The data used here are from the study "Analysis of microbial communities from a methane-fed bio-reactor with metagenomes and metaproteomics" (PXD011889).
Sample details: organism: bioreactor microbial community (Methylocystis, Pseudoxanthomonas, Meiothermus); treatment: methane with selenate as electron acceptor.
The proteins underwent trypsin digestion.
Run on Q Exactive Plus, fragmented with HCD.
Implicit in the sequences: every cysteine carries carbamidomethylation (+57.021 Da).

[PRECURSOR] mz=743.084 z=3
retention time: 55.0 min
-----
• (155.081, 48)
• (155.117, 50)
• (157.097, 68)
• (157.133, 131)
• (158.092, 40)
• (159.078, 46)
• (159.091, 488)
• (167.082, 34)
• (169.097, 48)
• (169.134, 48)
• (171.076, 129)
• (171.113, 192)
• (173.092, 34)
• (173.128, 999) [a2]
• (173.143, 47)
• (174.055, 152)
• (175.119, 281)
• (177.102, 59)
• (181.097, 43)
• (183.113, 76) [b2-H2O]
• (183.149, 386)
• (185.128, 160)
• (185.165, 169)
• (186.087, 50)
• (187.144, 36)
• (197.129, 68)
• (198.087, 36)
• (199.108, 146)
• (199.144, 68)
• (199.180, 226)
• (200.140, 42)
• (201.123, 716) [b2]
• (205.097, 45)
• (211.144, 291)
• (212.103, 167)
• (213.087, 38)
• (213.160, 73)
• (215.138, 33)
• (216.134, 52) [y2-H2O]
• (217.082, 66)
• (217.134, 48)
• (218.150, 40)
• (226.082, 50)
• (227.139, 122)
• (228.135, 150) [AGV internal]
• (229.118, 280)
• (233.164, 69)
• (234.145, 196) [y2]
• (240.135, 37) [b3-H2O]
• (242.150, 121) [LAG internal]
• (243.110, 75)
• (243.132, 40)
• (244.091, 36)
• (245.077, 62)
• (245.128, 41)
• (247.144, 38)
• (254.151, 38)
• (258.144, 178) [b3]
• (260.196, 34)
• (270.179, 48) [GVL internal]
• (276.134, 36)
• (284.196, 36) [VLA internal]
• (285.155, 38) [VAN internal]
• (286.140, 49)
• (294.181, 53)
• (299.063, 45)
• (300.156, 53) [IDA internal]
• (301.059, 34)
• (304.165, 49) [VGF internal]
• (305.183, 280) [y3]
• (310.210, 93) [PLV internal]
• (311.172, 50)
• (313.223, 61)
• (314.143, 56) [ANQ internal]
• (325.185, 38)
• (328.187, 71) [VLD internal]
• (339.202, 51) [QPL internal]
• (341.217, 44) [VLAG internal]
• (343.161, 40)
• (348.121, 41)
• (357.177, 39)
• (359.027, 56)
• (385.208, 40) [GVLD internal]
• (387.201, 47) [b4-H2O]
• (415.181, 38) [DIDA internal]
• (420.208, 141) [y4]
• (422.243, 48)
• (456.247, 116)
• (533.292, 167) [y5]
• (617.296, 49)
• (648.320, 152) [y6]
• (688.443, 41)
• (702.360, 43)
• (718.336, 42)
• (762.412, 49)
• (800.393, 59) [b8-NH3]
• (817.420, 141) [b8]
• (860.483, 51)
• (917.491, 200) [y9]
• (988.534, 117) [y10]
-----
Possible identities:
1. TVGFVANQPLVLAGVLDIDASK 0.99
Modified residues: none; Calculated mass: 2226.2260 Da; Cleavages seen: 10 of 21; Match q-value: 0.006; Neutral mass: 2226.230 Da; Residues the ladder does not order: T1-V2, F4-Q8, P9-L12, G14-L16, S21-K22